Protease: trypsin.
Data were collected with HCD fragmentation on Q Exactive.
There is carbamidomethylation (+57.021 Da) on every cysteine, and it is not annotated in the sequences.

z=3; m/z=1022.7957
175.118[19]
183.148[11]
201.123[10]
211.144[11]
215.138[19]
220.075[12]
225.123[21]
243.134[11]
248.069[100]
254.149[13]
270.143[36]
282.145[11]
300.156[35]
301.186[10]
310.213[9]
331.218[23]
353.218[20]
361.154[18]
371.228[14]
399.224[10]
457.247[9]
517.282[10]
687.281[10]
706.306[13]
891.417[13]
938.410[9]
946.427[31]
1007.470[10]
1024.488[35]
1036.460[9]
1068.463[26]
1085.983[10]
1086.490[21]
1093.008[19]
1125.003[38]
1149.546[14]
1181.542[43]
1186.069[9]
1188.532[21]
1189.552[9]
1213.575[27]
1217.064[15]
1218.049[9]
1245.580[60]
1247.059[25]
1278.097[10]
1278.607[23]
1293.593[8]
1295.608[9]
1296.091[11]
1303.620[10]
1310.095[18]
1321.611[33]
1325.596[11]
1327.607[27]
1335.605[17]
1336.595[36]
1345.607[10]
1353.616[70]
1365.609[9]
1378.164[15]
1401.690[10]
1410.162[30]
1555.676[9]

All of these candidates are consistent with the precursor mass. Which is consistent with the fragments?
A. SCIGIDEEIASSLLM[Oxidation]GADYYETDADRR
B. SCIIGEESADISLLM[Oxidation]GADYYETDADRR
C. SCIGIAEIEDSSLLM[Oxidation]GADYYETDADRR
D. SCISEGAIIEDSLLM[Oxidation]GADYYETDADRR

The peptide is SCISEGAIIEDSLLM[Oxidation]GADYYETDADRR (D).

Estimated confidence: very strong
Assigned peaks: b2 at 248.069 | y24^2+ at 1353.616 | y22^2+ at 1245.580 | y20^2+ at 1181.542 | y19^2+ at 1125.003 | y24-CH4SO^2+ at 1321.611 | y16^2+ at 946.427 | y25^2+ at 1410.162 | y22-CH4SO^2+ at 1213.575 | y18^2+ at 1068.463 | y23-CH4SO^2+ 13C at 1278.607 | y2 at 331.218 | y9 at 1188.532 | IE-H2O internal at 225.123 | y19-CH4SO^2+ at 1093.008 | IE-CO internal at 215.138 | y1 at 175.118 | y23^2+ at 1310.095 | b3 at 361.154 | y21^2+ at 1217.064 | y20-CH4SO^2+ at 1149.546 | a2 at 220.075 | IE internal at 243.134 | b7-H2O at 687.281 | y23-CH4SO^2+ at 1278.097 | IS internal at 201.123 | y4 at 517.282 | y18-CH4SO^2+ at 1036.460